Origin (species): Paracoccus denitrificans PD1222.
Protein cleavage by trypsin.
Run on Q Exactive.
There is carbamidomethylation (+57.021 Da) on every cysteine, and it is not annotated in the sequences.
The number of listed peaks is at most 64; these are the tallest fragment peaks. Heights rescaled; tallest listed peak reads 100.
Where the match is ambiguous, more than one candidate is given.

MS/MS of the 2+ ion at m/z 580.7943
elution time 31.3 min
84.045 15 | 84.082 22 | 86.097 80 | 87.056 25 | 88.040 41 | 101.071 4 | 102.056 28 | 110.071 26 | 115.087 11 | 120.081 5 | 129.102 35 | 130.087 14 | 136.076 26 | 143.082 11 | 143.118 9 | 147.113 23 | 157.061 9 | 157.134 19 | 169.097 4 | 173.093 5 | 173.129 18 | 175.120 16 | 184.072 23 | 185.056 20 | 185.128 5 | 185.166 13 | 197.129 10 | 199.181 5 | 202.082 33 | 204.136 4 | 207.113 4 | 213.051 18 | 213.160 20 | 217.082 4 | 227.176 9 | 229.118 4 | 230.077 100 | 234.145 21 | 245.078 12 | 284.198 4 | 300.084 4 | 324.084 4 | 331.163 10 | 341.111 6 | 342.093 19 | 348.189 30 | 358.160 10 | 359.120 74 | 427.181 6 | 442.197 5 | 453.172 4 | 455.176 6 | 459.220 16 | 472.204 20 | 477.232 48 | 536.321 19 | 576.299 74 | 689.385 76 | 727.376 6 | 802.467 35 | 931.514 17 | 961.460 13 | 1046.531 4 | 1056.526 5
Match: NDELLVENSK
Probability: 0.99
Elemental formula: C48H81N13O20
Theoretical neutral mass: 1159.5721 Da
Mass error: +1.7 ppm
Explained intensity: 76%
Cleavages seen: 9 of 9
Protein's organism: Paracoccus denitrificans
Observed mass: 1159.574 Da
Assignments: imm E-H2O 84.045, imm K-NH3 84.082, imm L/I 86.097, a1 87.056, imm D 88.040, imm E 102.056, y1-H2O 129.102, y1-NH3 130.087, y1 147.113, internal LV-CO 185.166, internal LL-CO 199.181, a2 202.082, b2-NH3 213.051, internal LV 213.160, internal DE-CO 217.082, internal LL 227.176, internal VE 229.118, b2 230.077, y2 234.145, internal DE 245.078, y3-NH3 331.163, b3-H2O 341.111, b3-NH3 342.093, y3 348.189, internal DEL 358.160, b3 359.120, b4-NH3 455.176, y4-H2O 459.220, b4 472.204, y4 477.232, y5 576.299, y6 689.385, y7 802.467, y8 931.514, y9 1046.531